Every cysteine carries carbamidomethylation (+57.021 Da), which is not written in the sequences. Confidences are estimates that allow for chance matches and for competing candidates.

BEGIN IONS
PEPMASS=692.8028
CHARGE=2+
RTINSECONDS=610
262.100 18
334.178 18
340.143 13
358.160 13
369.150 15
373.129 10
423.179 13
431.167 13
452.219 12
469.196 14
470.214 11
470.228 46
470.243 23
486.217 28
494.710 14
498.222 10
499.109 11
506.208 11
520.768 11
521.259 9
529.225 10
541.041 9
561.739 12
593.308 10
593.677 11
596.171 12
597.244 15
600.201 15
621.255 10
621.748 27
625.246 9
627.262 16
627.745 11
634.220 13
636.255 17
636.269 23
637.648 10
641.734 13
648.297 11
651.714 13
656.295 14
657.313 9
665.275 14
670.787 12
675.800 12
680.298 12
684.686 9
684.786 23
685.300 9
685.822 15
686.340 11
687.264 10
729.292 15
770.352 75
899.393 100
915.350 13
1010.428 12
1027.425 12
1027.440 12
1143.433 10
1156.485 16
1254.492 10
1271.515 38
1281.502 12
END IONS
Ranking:
* IDEQENWHEGK (confident)
Modified residues: none
Elemental formula: C59H85N17O22
Theoretical neutral mass: 1383.6055 Da
Precursor mass error: -10.4 ppm
Explained intensity: 43%
Backbone bonds with an ion: 7 of 10
Cleavage: one end was not made by the enzyme
Fragment ions: 340.143 is b3-18 | 358.160 is b3 | 373.129 is internal-DEQ | 452.219 is y4-18 | 469.196 is b4-17 | 470.243 is y4 | 486.217 is b4 | 597.244 is b5-18 | 627.262 is y10-18(2+) | 627.745 is y10-17(2+) | 636.269 is y10(2+) | 729.292 is b6 | 770.352 is y6 | 899.393 is y7 | 1010.428 is y8-17 | 1027.440 is y8 | 1156.485 is y9 | 1254.492 is y10-17 | 1271.515 is y10

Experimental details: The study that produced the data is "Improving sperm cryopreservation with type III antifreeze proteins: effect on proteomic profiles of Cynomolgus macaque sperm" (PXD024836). Conditions of this sample: organism: Macaca fascicularis; material: sperm. Peptides were generated by digestion with trypsin. The instrument in this experiment was timsTOF Pro.